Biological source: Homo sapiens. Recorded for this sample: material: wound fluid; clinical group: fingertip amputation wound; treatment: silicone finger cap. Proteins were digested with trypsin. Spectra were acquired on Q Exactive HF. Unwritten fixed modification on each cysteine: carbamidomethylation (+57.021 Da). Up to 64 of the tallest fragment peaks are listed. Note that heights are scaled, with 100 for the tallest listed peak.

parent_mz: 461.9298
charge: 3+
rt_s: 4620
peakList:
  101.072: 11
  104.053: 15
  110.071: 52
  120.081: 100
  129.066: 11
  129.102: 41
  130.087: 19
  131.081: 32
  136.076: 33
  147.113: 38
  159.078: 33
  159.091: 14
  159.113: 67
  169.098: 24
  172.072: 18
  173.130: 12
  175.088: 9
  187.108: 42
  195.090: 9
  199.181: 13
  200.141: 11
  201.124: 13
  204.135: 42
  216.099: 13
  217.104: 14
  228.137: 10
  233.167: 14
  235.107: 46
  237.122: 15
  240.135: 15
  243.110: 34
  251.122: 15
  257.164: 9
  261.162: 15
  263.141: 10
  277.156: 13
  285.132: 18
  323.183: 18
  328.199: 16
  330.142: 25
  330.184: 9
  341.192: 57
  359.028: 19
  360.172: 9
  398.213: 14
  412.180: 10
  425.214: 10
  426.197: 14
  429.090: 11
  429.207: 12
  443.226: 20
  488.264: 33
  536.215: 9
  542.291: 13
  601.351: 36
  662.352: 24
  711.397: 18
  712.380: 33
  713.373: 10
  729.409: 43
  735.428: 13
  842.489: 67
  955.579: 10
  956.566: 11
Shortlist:
#1 VSAGNILQLFHGK 99%
Modifications: none
Molecular formula: C63H102N18O17
Calculated monoisotopic mass: 1382.7670 Da
Mass error: +0.4 ppm
Intensity explained: 69%
Bonds covered: 9 of 12
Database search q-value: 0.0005
Species: Homo sapiens
Termini: one end was not made by the enzyme
Stretches of unproven order: V1-S2, A3-N5
Interpreted peaks: {"147.113": "y1", "204.135": "y2", "341.192": "y3", "488.264": "y4", "601.351": "y5", "729.409": "y6", "842.489": "y7", "955.579": "y8", "187.108": "b2", "429.207": "b5", "542.291": "b6", "129.102": "y1-H2O", "130.087": "y1-NH3", "323.183": "y3-H2O", "712.380": "y6-NH3", "169.098": "b2-H2O", "240.135": "b3-H2O", "412.180": "b5-NH3", "159.113": "a2", "129.066": "int(AG)", "131.081": "int(SA-CO)", "159.078": "int(SA)", "172.072": "int(GN)", "195.090": "int(HG)", "200.141": "int(NI-CO)", "216.099": "int(SAG)", "228.137": "int(NI)", "233.167": "int(LF-CO)", "243.110": "int(AGN)", "261.162": "int(LF)", "330.142": "int(SAGN)", "101.072": "imm. Q", "110.071": "imm. H", "120.081": "imm. F"}